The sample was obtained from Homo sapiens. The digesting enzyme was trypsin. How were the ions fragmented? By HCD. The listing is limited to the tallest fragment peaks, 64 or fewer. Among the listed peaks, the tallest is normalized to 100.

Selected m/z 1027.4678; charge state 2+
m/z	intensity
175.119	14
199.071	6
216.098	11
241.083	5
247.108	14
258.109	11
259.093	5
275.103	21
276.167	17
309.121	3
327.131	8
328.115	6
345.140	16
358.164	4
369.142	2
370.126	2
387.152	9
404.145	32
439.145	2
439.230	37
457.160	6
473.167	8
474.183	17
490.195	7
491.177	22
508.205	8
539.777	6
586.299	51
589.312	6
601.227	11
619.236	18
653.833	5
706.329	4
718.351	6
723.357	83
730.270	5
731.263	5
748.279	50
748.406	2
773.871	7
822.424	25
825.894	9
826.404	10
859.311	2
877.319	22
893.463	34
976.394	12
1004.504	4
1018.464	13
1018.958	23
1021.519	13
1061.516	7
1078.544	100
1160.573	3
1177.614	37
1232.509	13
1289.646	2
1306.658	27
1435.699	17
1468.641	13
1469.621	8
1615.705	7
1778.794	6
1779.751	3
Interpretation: (-17.03)-QYESQEEVGQAVHFYTR (secure)
Modifications: cyclisation to pyroglutamate on the N-terminus; Molecular formula: C91H128N24O31; Calculated mass: 2052.9177 Da; Precursor mass error: +1.6 ppm; Cleavages seen: 15 of 16; Species: Homo sapiens; Neutral mass: 2052.921 Da
Fragment assignments:
175.119	14	y1
199.071	6	?
216.098	11	int. SQ
241.083	5	int. EE-H2O
247.108	14	a2
258.109	11	int. QE
259.093	5	int. EE
275.103	21	b2
276.167	17	y2
309.121	3	?
327.131	8	int. ESQ-H2O
328.115	6	?
345.140	16	int. ESQ
358.164	4	int. EEV
369.142	2	int. QEE-H2O
370.126	2	?
387.152	9	int. QEE
404.145	32	b3
439.145	2	?
439.230	37	y3
457.160	6	?
473.167	8	b4-H2O
474.183	17	int. ESQE
490.195	7	?
491.177	22	b4
508.205	8	int. YESQ
539.777	6	y9 2+
586.299	51	y4
589.312	6	y10 2+
601.227	11	b5-H2O
619.236	18	b5
653.833	5	y11 2+
706.329	4	y5-NH3
718.351	6	y12 2+
723.357	83	y5
730.270	5	b6-H2O
731.263	5	?
748.279	50	b6
748.406	2	?
773.871	7	y13-NH3 2+
822.424	25	y6
825.894	9	y14 2+
826.404	10	?
859.311	2	b7-H2O
877.319	22	b7
893.463	34	y7
976.394	12	b8
1004.504	4	y8-NH3
1018.464	13	p-H2O 2+
1018.958	23	p-NH3 2+
1021.519	13	y8
1061.516	7	y9-NH3
1078.544	100	y9
1160.573	3	y10-NH3
1177.614	37	y10
1232.509	13	b11
1289.646	2	?
1306.658	27	y11
1435.699	17	y12
1468.641	13	b13
1469.621	8	?
1615.705	7	b14
1778.794	6	?
1779.751	3	?